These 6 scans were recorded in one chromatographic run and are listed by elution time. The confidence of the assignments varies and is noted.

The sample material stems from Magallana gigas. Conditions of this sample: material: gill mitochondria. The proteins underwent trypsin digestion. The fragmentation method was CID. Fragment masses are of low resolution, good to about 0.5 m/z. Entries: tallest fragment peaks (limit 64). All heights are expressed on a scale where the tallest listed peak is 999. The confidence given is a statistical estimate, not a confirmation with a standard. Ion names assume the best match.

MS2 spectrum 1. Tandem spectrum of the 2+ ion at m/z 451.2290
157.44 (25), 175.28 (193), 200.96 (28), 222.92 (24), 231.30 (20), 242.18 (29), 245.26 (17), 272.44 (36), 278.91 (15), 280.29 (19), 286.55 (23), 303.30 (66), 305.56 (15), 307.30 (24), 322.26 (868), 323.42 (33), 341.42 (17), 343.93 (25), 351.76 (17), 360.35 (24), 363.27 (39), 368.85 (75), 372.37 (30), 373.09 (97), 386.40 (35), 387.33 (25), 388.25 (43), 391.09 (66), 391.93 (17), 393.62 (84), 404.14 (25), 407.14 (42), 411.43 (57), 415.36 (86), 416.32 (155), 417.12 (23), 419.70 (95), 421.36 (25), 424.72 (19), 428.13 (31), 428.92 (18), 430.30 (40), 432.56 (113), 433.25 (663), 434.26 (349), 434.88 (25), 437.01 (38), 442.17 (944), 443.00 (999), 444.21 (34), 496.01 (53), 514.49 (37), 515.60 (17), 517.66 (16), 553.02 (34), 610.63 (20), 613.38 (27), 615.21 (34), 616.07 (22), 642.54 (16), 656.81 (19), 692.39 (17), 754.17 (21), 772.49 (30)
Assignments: 175.28: y1, 272.44: y2, 386.40: y3, 514.49: y5, 388.25: b4, 613.38: b7-NH3, 442.17: p-H2O++, 515.60: y5 iso1
What it could be:
1) TGQTAGNPR | 45%

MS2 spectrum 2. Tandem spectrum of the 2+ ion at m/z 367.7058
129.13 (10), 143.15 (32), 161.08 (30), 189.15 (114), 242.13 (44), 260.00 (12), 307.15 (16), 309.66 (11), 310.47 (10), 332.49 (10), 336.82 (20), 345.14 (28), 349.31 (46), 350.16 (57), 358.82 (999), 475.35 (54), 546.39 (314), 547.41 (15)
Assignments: 475.35: y4, 546.39: y5, 189.15: b2, 242.13: b3-H2O, 161.08: a2, 358.82: p-H2O++, 547.41: y5 iso1
What it could be:
1) STAITNK | 55%

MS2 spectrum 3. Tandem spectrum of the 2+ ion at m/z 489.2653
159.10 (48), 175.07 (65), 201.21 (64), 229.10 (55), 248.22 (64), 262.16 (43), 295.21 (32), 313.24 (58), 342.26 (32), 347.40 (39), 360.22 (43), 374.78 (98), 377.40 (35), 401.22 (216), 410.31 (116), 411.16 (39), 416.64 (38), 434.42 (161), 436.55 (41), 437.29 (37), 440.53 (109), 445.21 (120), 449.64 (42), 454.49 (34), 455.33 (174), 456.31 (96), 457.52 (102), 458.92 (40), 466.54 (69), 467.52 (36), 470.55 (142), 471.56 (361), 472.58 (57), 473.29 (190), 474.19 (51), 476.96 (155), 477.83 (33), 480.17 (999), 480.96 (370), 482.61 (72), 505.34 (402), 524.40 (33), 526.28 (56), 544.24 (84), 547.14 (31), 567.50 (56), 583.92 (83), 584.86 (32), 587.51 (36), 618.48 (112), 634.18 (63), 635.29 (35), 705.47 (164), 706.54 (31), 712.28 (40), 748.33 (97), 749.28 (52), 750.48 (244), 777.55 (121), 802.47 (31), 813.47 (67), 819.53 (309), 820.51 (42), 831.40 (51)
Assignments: 248.22: y2, 347.40: y3, 434.42: y4, 505.34: y5, 618.48: y6, 705.47: y7, 819.53: y8, 410.31: y8++, 159.10: b2, 360.22: b4, 473.29: b5, 544.24: b6, 831.40: b9, 802.47: y8-NH3, 342.26: b4-H2O, 455.33: b5-H2O, 526.28: b6-H2O, 813.47: b9-H2O, 480.17: p-H2O++, 474.19: b5 iso1, 706.54: y7 iso1, 820.51: y8 iso1
What it could be:
1) SANSLASVTK | 99%

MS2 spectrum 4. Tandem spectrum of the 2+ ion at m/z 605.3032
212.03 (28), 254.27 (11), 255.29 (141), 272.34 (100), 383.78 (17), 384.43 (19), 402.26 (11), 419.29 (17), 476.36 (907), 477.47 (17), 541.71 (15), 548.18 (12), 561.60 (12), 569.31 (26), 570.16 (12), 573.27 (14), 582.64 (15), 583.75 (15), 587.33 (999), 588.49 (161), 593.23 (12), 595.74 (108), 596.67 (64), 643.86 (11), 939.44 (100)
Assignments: none made
What it could be: unknown

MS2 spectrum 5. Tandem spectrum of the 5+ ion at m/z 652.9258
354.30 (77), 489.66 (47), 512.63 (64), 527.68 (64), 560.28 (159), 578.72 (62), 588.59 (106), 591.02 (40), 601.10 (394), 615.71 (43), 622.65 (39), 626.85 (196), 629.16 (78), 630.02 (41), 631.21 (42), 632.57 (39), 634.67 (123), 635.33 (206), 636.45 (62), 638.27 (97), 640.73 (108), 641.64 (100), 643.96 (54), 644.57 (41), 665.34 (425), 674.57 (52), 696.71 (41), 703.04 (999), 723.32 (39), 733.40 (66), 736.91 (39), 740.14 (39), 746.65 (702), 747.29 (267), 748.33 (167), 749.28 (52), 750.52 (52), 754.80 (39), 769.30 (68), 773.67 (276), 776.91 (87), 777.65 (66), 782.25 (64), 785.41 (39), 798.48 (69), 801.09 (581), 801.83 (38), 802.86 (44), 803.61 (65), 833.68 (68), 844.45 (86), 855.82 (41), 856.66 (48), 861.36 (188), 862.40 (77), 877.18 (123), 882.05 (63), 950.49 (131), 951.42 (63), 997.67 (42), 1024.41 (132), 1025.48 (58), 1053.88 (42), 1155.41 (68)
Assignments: 776.91: y14++, 882.05: y16++, 588.59: y16+++, 626.85: y17+++, 665.34: y18+++, 703.04: y19+++, 746.65: y20+++, 801.09: y21+++, 877.18: y23+++, 861.36: b8, 1024.41: b9, 1155.41: b10, 798.48: b14++, 844.45: b8-NH3, 862.40: b8 iso1, 1025.48: b9 iso1
What it could be:
1) AVYNNADIYMLDDPLSAVDSHVGKHIFQK | 90%

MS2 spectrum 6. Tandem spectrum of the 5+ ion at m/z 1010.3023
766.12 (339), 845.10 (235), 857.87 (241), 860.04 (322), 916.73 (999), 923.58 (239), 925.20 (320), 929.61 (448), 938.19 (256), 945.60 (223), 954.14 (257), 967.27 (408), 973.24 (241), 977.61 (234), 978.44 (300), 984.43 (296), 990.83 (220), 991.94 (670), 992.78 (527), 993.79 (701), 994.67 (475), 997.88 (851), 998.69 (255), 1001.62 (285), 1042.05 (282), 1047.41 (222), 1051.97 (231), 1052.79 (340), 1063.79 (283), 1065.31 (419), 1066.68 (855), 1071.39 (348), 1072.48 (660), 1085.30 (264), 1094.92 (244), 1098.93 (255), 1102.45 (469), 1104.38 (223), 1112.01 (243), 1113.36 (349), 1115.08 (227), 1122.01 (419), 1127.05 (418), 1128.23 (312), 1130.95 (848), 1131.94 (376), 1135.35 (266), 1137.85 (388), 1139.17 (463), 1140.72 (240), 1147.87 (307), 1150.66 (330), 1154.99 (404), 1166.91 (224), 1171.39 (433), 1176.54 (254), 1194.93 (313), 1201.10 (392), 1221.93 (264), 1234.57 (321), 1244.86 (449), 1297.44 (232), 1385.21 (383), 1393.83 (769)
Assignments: none made
What it could be: none found